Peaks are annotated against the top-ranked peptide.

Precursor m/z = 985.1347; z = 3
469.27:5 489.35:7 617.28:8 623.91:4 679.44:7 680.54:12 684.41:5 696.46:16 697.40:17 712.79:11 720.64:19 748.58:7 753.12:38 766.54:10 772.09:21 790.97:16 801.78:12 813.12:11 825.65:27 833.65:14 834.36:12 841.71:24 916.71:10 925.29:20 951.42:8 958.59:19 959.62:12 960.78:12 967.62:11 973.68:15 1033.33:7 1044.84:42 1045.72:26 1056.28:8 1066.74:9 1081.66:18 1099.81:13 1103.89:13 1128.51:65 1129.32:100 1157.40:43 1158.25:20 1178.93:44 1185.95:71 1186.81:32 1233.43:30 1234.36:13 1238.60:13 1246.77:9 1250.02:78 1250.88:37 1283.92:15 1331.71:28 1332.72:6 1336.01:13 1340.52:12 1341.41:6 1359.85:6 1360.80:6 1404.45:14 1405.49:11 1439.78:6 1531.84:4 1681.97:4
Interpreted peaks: 489.35 -> y4 | 617.28 -> y5 | 623.91 -> b10²⁺ | 680.54 -> b11²⁺ | 684.41 -> b5 | 748.58 -> y6 | 766.54 -> b13²⁺ | 801.78 -> b14²⁺ | 1033.33 -> y19-H2O²⁺ | 1103.89 -> b20²⁺ | 1233.43 -> b22²⁺ | 1238.60 -> y11 | 1246.77 -> b10 | 1283.92 -> b23²⁺ | 1340.52 -> b24²⁺ | 1359.85 -> b11 | 1360.80 -> b11 isotope | 1404.45 -> b25²⁺ | 1531.84 -> b13
Possible identities: {"[+57.0215]-RLLEDGEDFNLGDALDSSNSMQTIQK": 0.65}
Observed mass: 2952.382 Da

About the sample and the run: The study covers Homo sapiens and Mus musculus. The proteins underwent trypsin digestion. Fragments were measured at unit resolution, so match them within 0.5 m/z.